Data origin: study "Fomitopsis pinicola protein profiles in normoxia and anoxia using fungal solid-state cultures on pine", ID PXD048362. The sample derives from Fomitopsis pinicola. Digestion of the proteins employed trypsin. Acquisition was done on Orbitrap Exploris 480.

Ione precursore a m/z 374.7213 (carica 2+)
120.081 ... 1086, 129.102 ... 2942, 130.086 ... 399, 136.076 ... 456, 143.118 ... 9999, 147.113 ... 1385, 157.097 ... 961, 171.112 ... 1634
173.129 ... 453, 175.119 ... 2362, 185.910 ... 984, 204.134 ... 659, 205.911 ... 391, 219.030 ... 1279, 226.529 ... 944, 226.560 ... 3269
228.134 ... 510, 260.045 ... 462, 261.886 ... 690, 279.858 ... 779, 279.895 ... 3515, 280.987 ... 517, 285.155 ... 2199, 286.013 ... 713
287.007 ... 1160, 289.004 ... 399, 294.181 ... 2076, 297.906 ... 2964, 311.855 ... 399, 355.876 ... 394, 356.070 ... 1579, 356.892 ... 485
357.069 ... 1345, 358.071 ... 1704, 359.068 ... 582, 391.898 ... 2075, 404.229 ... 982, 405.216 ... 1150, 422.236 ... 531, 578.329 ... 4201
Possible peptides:
1) AVGVQFK, 0.95
Modifications: none; Chemical formula: C35H57N9O9; Monoisotopic mass: 747.4279 Da; Mass error: +0.2 ppm; Explained intensity: 48%; Bond coverage: 5 of 6; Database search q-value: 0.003; Precursor neutral mass: 747.428 Da
Labelled peaks:
120.081 ... 1086 "imm. F", 129.102 ... 2942 "y1-H2O", 130.086 ... 399 "y1-NH3", 136.076 ... 456 "unknown", 143.118 ... 9999 "a2", 147.113 ... 1385 "y1", 157.097 ... 961 "unknown", 171.112 ... 1634 "b2"
173.129 ... 453 "unknown", 175.119 ... 2362 "unknown", 185.910 ... 984 "unknown", 204.134 ... 659 "unknown", 205.911 ... 391 "unknown", 219.030 ... 1279 "unknown", 226.529 ... 944 "unknown", 226.560 ... 3269 "unknown"
228.134 ... 510 "b3", 260.045 ... 462 "unknown", 261.886 ... 690 "unknown", 279.858 ... 779 "unknown", 279.895 ... 3515 "unknown", 280.987 ... 517 "unknown", 285.155 ... 2199 "internal GVQ", 286.013 ... 713 "unknown"
287.007 ... 1160 "unknown", 289.004 ... 399 "unknown", 294.181 ... 2076 "y2", 297.906 ... 2964 "unknown", 311.855 ... 399 "unknown", 355.876 ... 394 "unknown", 356.070 ... 1579 "unknown", 356.892 ... 485 "unknown"
357.069 ... 1345 "unknown", 358.071 ... 1704 "unknown", 359.068 ... 582 "unknown", 391.898 ... 2075 "unknown", 404.229 ... 982 "y3-H2O", 405.216 ... 1150 "y3-NH3", 422.236 ... 531 "y3", 578.329 ... 4201 "y5"